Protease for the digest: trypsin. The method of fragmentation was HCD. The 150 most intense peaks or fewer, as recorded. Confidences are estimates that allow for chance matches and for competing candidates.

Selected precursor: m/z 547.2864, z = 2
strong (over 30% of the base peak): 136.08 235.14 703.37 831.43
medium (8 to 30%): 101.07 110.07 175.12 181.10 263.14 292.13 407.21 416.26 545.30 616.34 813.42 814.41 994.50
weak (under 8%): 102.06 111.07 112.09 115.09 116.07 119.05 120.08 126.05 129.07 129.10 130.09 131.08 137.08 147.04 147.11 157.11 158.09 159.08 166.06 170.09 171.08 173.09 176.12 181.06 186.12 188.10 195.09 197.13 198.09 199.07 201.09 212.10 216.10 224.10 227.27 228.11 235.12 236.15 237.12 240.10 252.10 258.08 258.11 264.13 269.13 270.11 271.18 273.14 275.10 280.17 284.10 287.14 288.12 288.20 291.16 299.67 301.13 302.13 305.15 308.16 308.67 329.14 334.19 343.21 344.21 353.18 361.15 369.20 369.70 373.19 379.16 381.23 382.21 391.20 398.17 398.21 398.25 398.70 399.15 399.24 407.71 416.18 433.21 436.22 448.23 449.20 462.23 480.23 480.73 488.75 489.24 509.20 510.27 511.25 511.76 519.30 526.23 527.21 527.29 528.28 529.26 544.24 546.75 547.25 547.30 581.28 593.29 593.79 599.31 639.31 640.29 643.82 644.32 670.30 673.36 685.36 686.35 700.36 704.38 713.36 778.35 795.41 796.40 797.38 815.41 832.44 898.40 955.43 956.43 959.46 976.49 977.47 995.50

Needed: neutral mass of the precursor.
By the relation M = (m/z − 1.00728) × 2, M is 1092.558 Da.

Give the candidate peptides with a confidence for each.
VYQSAEQLR [99%]

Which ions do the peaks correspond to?
| m/z | ion |
|---|---|
| 136.08 | imm(Y) |
| 703.37 | y6 |
| 831.43 | y7 |
| 235.14 | a2 |
| 814.41 | y7-NH3 |
| 407.21 | y7-H2O(2+) |
| 101.07 | imm(Q) |
| 616.34 | y5 |
| 175.12 | y1 |
| 994.50 | y8 |
| 545.30 | y4 |
| 813.42 | y7-H2O |
| 416.26 | y3 |
| 263.14 | b2 |
| 292.13 | internal YQ |
| 288.20 | y2 |
| 216.10 | internal QS |
| 399.24 | y3-NH3 |
| 685.36 | y6-H2O |
| 240.10 | internal EQ-H2O |
| 416.18 | internal QSAE |
| 832.44 | y7 13C |
| 271.18 | y2-NH3 |
| 198.09 | internal QS-H2O |
| 158.09 | y1-NH3 |
| 201.09 | internal AE |
| 527.29 | y4-H2O |
| 102.06 | imm(E) |
| 391.20 | b3 |
| 704.38 | y6 13C |
| 686.35 | y6-NH3 |
| 258.11 | internal EQ |
| 329.14 | internal AEQ |
| 159.08 | internal SA |
| 188.10 | internal QS-CO |
| 528.28 | y4-NH3 |
| 977.47 | y8-NH3 |
| 112.09 | imm(R-NH3) |
| 269.13 | internal QSA-H2O |
| 599.31 | y5-NH3 |
| 379.16 | internal YQS |
| 288.12 | internal SAE |
| 137.08 | imm(Y) 13C |
| 815.41 | y7-NH3 13C |
| 287.14 | internal QSA |
| 270.11 | internal SAE-H2O |
| 976.49 | y8-H2O |
| 131.08 | internal SA-CO |
| 157.11 | y1-H2O |
| 361.15 | internal YQS-H2O |
| 308.67 | y5(2+) |
| 488.75 | y8-H2O(2+) |
| 173.09 | internal AE-CO |
| 264.13 | internal YQ-CO |
| 398.25 | y3-H2O |
| 176.12 | y1 13C |
| 995.50 | y8 13C |
| 489.24 | y8-NH3(2+) |
| 299.67 | y5-H2O(2+) |
| 236.15 | a2 13C |
| 373.19 | b3-H2O |

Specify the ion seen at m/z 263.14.
m/z 263.14 is b2: the first 2 residues (VY), charge 1+.

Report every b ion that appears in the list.
b2 and b3.

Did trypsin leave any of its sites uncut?
Missed cleavages: none.